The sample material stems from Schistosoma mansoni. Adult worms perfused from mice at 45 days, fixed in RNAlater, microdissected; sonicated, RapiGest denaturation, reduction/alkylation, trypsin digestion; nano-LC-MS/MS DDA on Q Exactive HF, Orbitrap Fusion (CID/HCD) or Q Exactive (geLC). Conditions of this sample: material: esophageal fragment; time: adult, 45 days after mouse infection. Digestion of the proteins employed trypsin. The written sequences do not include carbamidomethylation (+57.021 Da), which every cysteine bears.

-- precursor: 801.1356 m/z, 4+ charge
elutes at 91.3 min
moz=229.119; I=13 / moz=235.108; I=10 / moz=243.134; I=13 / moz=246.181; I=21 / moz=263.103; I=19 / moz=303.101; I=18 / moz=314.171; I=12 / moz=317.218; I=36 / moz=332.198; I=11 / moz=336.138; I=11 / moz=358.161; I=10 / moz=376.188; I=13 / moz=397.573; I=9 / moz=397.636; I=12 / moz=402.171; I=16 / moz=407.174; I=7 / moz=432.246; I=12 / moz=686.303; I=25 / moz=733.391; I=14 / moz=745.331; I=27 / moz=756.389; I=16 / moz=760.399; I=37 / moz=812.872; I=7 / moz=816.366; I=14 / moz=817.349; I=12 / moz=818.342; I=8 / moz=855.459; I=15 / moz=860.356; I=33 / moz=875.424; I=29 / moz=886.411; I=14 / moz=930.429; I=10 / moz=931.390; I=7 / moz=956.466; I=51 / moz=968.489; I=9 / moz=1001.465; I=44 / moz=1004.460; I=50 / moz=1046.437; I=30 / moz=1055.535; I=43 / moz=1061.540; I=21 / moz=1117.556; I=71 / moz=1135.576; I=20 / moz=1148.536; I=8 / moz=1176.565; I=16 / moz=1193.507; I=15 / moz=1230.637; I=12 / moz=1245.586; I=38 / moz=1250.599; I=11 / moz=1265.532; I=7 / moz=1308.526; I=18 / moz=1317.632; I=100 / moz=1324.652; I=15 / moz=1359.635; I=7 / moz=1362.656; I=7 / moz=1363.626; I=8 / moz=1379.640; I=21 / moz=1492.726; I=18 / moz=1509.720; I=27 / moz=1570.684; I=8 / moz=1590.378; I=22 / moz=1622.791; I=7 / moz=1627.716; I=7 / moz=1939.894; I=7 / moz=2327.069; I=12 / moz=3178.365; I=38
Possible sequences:
#1 AEIEDIREVFDLFDFWDGRDGMIDAVK, probability 0.99
Chemical formula: C144H213N35O46S
Mass error: +0.3 ppm
Share of listed intensity explained: 32%
Bonds covered: 14 of 26
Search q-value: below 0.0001
Stretches of unproven order: A1-I3, E4-E8, F10-D11, G18-D20, G21-I23, V26-K27
Peak labels: 246.18 (y2), 314.17 (b3), 317.22 (y3), 358.16 (internal-IED), 376.19 (internal-EVF), 432.25 (y4), 733.39 (y7), 812.87 (y14++), 886.41 (y15++), 956.47 (b8), 1055.54 (b9), 1061.54 (y10), 1176.57 (y11), 1317.63 (b11), 1362.66 (y12), 1509.72 (y13)
Probable second peptide in the scan: GMFALLPLDTFSHGILENPFALMHQMDR, 4+, precursor 801.15. Ions: 336.14 (b3), 407.17 (b4), 686.30 (y5), 817.35 (y6), 930.43 (y7), 1001.47 (y8), 1148.54 (y9), 1245.59 (y10), 1359.64 (y11)